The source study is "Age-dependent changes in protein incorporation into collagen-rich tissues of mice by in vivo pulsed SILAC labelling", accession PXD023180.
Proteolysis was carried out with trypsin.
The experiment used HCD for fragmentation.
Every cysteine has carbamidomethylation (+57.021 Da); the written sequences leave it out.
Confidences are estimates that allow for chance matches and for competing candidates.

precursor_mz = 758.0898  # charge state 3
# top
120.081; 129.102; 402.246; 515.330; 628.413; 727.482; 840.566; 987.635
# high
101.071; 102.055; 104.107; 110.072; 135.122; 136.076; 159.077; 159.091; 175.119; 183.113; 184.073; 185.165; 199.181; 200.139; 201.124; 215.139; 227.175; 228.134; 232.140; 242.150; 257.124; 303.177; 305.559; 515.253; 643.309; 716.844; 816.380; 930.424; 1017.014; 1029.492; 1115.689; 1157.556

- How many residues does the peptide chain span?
  21 amino acid residues.

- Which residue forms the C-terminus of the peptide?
  Residue: arginine (R).

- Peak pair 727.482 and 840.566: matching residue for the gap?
  Taking the difference yields 113.084, in agreement with leucine or isoleucine (L/I), residue mass 113.084.

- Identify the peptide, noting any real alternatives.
  SAGSRIEDNVQQFLVLLVAGR - fairly high

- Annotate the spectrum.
  - y1, 175.12
- y2, 232.14
- y3, 303.18
- y4, 402.25
- y5, 515.33
- y6, 628.41
- y7, 727.48
- y8, 840.57
- y9, 987.64
- y10, 1115.69
- b2, 159.08
- b8, 816.38
- b9, 930.42
- b10, 1029.49
- b10^2, 515.25
- b11, 1157.56
- b12^2, 643.31
- b13^2, 716.84
- int(LL-CO), 199.18
- int(VQ-CO), 200.14
- int(LL), 227.18
- int(VQ), 228.13
- int(QQ), 257.12
- imm Q, 101.07
- imm E, 102.06
- imm F, 120.08

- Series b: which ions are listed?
  b2, b8, b9, b10, b11, b12 and b13.

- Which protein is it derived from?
  Collagen alpha-3(VI) chain (Col6a3, E9PWQ3), residues 930 to 950.